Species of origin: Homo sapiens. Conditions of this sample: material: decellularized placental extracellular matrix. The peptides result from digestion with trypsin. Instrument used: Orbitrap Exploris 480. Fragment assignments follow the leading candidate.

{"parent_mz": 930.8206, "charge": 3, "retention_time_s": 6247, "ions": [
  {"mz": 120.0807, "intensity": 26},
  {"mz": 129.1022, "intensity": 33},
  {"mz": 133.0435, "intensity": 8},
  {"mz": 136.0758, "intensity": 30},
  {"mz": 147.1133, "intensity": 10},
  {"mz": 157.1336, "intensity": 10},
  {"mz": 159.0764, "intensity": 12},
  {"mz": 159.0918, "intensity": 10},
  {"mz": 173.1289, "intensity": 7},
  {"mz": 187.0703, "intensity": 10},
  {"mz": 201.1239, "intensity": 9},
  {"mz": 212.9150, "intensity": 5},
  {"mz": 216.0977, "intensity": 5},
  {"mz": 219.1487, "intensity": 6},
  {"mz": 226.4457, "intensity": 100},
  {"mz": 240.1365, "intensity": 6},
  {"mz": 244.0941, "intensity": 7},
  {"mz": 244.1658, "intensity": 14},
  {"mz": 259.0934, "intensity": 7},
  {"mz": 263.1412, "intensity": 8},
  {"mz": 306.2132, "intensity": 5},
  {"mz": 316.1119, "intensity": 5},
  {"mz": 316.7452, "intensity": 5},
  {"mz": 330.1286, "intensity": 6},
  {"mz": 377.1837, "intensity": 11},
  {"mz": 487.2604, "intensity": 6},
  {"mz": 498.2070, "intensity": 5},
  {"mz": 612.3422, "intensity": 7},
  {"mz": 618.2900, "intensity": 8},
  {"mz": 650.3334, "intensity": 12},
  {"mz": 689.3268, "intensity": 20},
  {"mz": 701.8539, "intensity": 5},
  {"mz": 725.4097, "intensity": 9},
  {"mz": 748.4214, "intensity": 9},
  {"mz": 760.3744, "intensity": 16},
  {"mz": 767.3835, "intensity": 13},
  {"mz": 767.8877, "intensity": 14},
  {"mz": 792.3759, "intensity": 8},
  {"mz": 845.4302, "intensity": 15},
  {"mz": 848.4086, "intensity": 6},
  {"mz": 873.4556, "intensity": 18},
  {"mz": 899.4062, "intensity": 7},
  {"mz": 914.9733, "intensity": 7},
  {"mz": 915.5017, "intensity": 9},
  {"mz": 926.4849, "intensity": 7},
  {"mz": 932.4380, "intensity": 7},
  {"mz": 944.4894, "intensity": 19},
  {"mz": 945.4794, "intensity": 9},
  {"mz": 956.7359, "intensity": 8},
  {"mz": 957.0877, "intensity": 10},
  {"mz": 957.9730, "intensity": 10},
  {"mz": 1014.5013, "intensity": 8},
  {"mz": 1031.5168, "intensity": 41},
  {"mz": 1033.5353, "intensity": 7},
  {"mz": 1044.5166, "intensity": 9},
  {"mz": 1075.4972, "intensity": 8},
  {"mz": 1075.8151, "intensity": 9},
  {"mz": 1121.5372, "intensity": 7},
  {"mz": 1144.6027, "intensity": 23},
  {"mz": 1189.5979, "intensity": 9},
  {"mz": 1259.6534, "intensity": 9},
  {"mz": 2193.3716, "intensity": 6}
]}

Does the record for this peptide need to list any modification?
Nope.

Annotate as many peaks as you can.
147.1133 is y1, 244.1658 is y2, 487.2604 is y4, 618.2900 is y5, 689.3268 is y6, 760.3744 is y7, 873.4556 is y8, 944.4894 is y9, 1031.5168 is y10, 1144.6027 is y11, 1033.5353 is y20²⁺, 612.3422 is b6, 725.4097 is b7, 926.4849 is b10, 650.3334 is b13²⁺, 767.3835 is b15²⁺, 129.1022 is y1-H2O, 1014.5013 is y10-NH3, 914.9733 is b18-H2O²⁺, 136.0758 is imm Y, 767.8877 is b15²⁺ iso1

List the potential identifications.
SGEKPLLGGSLMEYAILSAIAAMNEPK
ID confidence: 99%
Could also be: nothing close

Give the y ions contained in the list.
y1, y2, y4, y5, y6, y7, y8, y9, y10, y11 and y20.

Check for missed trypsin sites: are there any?
None.